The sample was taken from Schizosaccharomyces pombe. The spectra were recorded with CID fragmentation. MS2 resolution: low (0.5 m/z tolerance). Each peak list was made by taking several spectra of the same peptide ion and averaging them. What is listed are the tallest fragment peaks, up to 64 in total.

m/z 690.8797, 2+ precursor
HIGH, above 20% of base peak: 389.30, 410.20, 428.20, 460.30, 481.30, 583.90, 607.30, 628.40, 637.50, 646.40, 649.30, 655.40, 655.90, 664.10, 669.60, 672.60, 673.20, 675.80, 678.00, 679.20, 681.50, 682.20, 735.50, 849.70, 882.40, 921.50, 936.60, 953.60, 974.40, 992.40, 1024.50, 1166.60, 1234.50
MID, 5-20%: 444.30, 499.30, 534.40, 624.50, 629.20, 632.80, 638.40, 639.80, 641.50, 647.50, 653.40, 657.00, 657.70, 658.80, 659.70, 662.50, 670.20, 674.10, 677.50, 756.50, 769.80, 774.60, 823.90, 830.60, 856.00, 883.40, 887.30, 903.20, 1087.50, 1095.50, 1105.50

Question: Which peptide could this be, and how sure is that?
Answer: TIAAAAFQFALEK
Conf.: near certain
Not ruled out: none

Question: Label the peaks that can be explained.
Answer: {"y3 +LEK": 389.30, "y4 +A": 460.30, "y5 +F": 607.30, "y6 +Q": 735.50, "y7 +F": 882.40, "y8 +A": 953.60, "y9 +A": 1024.50, "y10 +A": 1095.50, "y11 +A": 1166.60, "y11^2": 583.90, "b5": 428.20, "b6 +A": 499.30, "b7 +F": 646.40, "b9 +QF": 921.50, "b10 +A": 992.40, "b11 +L": 1105.50, "b12 +E": 1234.50, "b5-18": 410.20, "b7-18": 628.40, "b10-18": 974.40, "b11-18": 1087.50, "prec-18^2": 681.50, "y7 isotope": 883.40}